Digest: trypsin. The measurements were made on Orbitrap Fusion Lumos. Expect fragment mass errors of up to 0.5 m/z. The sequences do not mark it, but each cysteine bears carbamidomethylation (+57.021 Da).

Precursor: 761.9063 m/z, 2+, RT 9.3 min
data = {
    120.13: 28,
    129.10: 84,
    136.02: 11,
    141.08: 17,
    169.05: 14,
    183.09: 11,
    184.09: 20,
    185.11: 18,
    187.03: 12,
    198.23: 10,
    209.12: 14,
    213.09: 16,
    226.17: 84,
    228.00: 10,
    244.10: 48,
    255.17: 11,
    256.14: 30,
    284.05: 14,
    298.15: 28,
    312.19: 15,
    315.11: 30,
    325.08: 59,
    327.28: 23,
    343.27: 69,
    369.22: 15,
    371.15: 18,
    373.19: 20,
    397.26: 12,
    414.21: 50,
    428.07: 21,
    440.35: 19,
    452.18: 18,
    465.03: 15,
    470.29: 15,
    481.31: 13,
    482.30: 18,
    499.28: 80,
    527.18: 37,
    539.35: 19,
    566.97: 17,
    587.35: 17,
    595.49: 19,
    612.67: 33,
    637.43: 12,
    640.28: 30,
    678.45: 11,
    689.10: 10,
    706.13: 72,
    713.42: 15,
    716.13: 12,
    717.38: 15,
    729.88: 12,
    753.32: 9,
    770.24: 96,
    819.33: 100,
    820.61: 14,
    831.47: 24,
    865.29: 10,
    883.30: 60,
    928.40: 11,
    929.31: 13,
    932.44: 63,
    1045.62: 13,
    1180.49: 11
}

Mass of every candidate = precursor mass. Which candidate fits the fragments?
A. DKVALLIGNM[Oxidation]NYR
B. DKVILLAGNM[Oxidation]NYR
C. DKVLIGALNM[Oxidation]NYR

Answer: A
The b and y ions that match come to 11 for A, 8 for B and 6 for C.

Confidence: secure
Marked peaks: 136.02 [imm. Y], 244.10 [b2], 315.11 [a3], 325.08 [b3-H2O], 343.27 [b3], 414.21 [b4], 452.18 [y3], 527.18 [b5], 640.28 [b6], 770.24 [y6], 883.30 [y7], 1180.49 [y10]